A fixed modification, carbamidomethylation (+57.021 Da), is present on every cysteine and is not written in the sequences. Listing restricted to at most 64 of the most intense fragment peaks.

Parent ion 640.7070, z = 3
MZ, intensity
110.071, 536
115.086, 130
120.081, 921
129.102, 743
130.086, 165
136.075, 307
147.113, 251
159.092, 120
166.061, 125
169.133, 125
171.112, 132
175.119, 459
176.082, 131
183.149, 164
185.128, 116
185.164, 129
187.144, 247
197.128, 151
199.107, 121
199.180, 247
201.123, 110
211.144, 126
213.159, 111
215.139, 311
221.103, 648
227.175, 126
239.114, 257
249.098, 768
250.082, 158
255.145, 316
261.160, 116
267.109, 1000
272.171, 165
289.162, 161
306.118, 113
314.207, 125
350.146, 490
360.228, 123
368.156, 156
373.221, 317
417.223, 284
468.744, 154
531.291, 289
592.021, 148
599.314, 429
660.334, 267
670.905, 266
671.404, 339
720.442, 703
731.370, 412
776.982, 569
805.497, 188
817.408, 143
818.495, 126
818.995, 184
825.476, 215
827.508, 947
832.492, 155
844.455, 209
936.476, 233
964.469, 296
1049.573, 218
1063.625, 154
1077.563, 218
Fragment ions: 175.119 y1, 272.171 y2, 373.221 y3, 599.314 y5, 825.476 y7, 670.905 y11++, 720.442 y12++, 776.982 y13++, 827.508 y14++, 267.109 b2, 368.156 b3, 255.145 y2-NH3, 1063.625 y9-NH3, 818.495 y14-H2O++, 818.995 y14-NH3++, 249.098 b2-H2O, 350.146 b3-H2O, 239.114 a2, 171.112 int(TP-CO), 183.149 int(LP-CO), 185.164 int(IV-CO), 187.144 int(TI-CO), 197.128 int(TI-H2O), 199.107 int(TP), 199.180 int(LL-CO), 211.144 int(LP), 213.159 int(IV), 215.139 int(TI), 227.175 int(LL), 261.160 int(FL), 314.207 int(TIV), 360.228 int(IVF), 110.071 immonium H, 120.081 immonium F, 671.404 y11++ iso1
Call: EHTIVFLVRLLPETPR
Estimated confidence: near certain, 99%
Modifications: none; Monoisotopic mass: 1919.0993 Da; Intensity explained: 64%

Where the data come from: Experimental condition: run type: standard. Fragmentation method: HCD. Source: synthetic peptides.